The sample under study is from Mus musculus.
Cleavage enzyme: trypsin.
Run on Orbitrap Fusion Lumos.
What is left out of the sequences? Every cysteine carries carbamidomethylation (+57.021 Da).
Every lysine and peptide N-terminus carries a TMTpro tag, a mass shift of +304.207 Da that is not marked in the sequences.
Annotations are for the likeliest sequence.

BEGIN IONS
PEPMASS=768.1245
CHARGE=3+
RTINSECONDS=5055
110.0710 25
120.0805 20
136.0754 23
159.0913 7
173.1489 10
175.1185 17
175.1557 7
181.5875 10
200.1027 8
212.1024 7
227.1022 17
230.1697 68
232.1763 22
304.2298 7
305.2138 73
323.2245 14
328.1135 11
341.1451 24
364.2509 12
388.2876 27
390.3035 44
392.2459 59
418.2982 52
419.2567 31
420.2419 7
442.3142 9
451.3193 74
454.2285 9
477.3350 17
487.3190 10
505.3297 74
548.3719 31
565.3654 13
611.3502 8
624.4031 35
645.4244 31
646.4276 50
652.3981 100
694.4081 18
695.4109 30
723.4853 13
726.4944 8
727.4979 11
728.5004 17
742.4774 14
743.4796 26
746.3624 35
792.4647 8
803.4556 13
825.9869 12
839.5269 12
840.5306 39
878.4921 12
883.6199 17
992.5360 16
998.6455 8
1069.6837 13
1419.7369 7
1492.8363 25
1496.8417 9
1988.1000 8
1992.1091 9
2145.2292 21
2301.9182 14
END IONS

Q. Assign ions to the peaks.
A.
120.0805 → F immonium
305.2138 → cleaved tag
341.1451 → int PEN
364.2509 → a1
392.2459 → b1
442.3142 → y2++
451.3193 → y1
454.2285 → int PENL
477.3350 → a2
487.3190 → b2-H2O
505.3297 → b2
624.4031 → a3
652.3981 → b3
825.9869 → y9++
878.4921 → b5
883.6199 → y2
992.5360 → b6
998.6455 → y3
1069.6837 → y4
1419.7369 → b10

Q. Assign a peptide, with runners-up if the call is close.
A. SLFPENLQADKK (confident)